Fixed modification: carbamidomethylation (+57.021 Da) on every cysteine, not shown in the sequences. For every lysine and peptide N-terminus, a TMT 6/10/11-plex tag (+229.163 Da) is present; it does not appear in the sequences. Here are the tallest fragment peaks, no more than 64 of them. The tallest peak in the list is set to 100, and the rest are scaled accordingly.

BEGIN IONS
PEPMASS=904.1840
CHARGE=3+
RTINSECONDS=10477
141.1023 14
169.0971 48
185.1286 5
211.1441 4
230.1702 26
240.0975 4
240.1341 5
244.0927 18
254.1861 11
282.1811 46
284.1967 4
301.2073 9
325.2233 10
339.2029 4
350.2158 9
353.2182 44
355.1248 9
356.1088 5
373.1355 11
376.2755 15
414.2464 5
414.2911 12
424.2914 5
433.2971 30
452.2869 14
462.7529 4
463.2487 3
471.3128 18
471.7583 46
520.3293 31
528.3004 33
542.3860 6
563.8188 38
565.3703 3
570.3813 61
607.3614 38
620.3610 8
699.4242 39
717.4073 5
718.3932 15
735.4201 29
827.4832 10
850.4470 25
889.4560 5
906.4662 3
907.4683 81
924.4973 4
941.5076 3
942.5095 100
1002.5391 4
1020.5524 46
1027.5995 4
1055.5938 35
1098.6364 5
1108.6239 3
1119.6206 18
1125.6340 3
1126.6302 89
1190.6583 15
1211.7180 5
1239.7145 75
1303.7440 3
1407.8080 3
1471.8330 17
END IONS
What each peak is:
  942.51 b_7
  1126.63 b_9
  907.47 y_7
  1239.71 b_10
  570.38 b_4
  169.10 int. PA
  1020.55 y_8
  282.18 int. ALP
  353.22 int. ALPA
  699.42 b_5
  607.36 y_4
  1055.59 b_8
  520.33 y_3
  433.30 y_2
  735.42 y_5
  230.17 intact tag
  850.45 y_6
  1119.62 y_9
  244.09 int. QD
  471.31 b_3
  1471.83 y_13
  376.28 y_1
  718.39 y_5-NH3
  1190.66 y_10
  141.10 int. PA-CO
  452.29 int. PAIAV
  414.29 b_2
  373.14 int. EQD
  827.48 b_6
  301.21 b_1
  355.12 int. EQD-H2O
  542.39 a_4
  1211.72 a_10
  889.46 y_7-H2O
  185.13 int. LA
  1098.64 a_9
  717.41 y_5-H2O
  924.50 b_7-H2O
  211.14 int. LP
  284.20 int. IAV
  1027.60 a_8
  1002.54 y_8-H2O
  565.37 int. PAIAVI
  1303.74 y_11
  1407.81 b_12
  1108.62 b_9-H2O
Call: ALGVEQDLALPAIAVIGDQSSGK 0.99
Modified residues: only the fixed ones
Formula: C114[13C]8H206N28[15N]2O38
Share of listed intensity explained: 85%
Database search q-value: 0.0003
Measured neutral mass: 2709.530 Da
Order taken from the database: P11-A12

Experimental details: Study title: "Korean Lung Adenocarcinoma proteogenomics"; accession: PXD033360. Sample species: Homo sapiens. Recorded for this sample: material: lung tissue; clinical group: never-smoker lung adenocarcinoma without EGFR or ALK alteration; extract: tryptic peptides, high-pH reversed-phase fraction, global proteome; fraction: 23. Cleavage enzyme: trypsin. Setup: Q Exactive, HCD.